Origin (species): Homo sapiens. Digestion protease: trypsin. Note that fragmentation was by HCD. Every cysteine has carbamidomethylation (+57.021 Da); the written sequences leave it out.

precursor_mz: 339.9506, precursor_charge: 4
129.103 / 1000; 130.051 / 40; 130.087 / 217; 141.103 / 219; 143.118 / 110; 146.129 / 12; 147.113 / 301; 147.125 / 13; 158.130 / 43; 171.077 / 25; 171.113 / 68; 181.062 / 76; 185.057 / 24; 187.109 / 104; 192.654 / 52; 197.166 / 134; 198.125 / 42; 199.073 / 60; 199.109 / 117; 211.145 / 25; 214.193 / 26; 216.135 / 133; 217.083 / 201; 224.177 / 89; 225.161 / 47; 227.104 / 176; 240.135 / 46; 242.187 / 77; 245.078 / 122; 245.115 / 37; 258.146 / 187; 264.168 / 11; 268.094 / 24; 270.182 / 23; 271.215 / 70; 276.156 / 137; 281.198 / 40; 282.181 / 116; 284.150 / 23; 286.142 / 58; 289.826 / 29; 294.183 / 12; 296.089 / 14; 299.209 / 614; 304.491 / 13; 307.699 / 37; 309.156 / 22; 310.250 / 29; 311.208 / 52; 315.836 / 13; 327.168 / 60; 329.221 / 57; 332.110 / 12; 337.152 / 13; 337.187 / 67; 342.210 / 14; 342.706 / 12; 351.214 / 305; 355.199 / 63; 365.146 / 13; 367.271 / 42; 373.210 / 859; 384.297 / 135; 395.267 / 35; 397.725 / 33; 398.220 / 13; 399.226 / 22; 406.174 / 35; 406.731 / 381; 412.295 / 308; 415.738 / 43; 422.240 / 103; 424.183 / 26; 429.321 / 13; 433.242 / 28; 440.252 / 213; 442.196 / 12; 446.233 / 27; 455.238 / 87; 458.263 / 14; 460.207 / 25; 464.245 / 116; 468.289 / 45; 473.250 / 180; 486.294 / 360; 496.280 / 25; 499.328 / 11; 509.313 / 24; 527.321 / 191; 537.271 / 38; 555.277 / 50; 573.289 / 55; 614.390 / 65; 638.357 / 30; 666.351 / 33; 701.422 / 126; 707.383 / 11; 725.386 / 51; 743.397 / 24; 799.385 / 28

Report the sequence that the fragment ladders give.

Given a precursor m/z of 339.9506 and a charge of 4+, the neutral mass equals 1355.773 Da.

y series, read from the C-terminus, starting from water plus a proton (19.018):
y1 147.113: +128.095 = K
y2 276.156: +129.043 = E
y3 373.210: +97.054 = P
y4 486.294: +113.084 = L/I
y5 614.390: +128.096 = K
y6 701.422: +87.032 = S
Delta mass, final y ion to intact peptide (MH+): 655.36 = a stretch that the mass alone does not identify

The b series goes from the N-terminus, and its starting value is a proton (1.007):
b2 242.187: +241.180 = a gap (could be K + L/I, in either order)
b3 299.209: +57.022 = G
b4 412.295: +113.086 = L/I
b5 527.321: +115.026 = D
b7 743.397: +216.076 = a gap (could be D + T, or E + S, in either order)

b 527.321 plus y 701.422 differs from the neutral mass plus two protons by 129.04 = E

Result: <gap 241.180>GLDESKLPEK, incomplete where a mass is shown. L = Leu or Ile.

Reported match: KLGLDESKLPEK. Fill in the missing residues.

Gap 241.180 -> KL (241.179)
Its calculated mass is 1355.766 Da, and the precursor gives 1355.773.

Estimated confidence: very high
Fragment annotation:
129.103 → y1-H2O
373.210 → y3
299.209 → b3
406.731 → y7-H2O²⁺
486.294 → y4
412.295 → b4
351.214 → y6²⁺
147.113 → y1
141.103 → b3-H2O²⁺
130.087 → y1-NH3
217.083 → internal ES
527.321 → b5
258.146 → y2-H2O
473.250 → y8²⁺
227.104 → internal PE
276.156 → y2
384.297 → a4
216.135 → internal SK
701.422 → y6
245.078 → internal DE
199.109 → internal PE-CO
464.245 → y8-H2O²⁺
282.181 → b3-NH3
143.118 → internal LG-CO
187.109 → y3²⁺
224.177 → b2-H2O
242.187 → b2
271.215 → a3
171.113 → internal LG
614.390 → y5
355.199 → y3-H2O
199.073 → internal ES-H2O
286.142 → internal GLD
329.221 → internal SKL
311.208 → internal SKL-H2O
725.386 → b7-H2O
225.161 → b2-NH3
468.289 → y4-H2O
415.738 → y7²⁺
198.125 → internal SK-H2O
281.198 → b3-H2O
307.699 → y5²⁺
395.267 → b4-NH3
638.357 → b6-H2O
214.193 → a2
211.145 → internal LP
460.207 → internal DESK
743.397 → b7
509.313 → b5-H2O
399.226 → internal LGLD
458.263 → internal ESKL
342.210 → y6-H2O²⁺
315.836 → y8³⁺
332.110 → internal DES
499.328 → a5